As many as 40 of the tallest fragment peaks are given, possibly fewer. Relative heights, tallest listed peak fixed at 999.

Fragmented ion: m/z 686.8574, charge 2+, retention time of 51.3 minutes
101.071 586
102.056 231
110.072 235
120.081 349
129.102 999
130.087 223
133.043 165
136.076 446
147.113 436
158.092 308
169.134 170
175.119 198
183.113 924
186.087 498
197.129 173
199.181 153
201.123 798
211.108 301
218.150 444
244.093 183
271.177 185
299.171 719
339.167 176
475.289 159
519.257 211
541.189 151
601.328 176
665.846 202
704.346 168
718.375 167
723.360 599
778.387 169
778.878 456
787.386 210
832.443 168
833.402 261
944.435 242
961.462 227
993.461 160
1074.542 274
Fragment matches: 147.113 -> y1 +K; 475.289 -> y5; 718.375 -> y8 +GAD; 833.402 -> y9 +D; 961.462 -> y10 +Q; 1074.542 -> y11 +L; 186.087 -> b2 +NA; 299.171 -> b3 +L; 129.102 -> y1-H2O; 130.087 -> y1-NH3; 944.435 -> y10-NH3; 158.092 -> a2; 271.177 -> a3; 244.093 -> internal DGA; 101.071 -> Q immonium
Ranking: {"NALLQDGADAGSIK": "99%"}
Modifications: none | Error: +0.6 ppm | Intensity explained: 42% | Protein match: Uncharacterized protein (GL50803_0017388, A8BLV5) | Observed mass: 1371.700 Da

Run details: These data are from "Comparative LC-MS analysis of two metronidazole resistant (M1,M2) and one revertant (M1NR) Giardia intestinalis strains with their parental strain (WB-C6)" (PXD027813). The sample material stems from Giardia lamblia ATCC 50803. Sample details: material: trophozoite cells; medium: TYI-S-33; strain: WB-C6; genotype: parental, metronidazole sensitive. Peptides were generated by digestion with trypsin. Setup: Q Exactive Plus, HCD.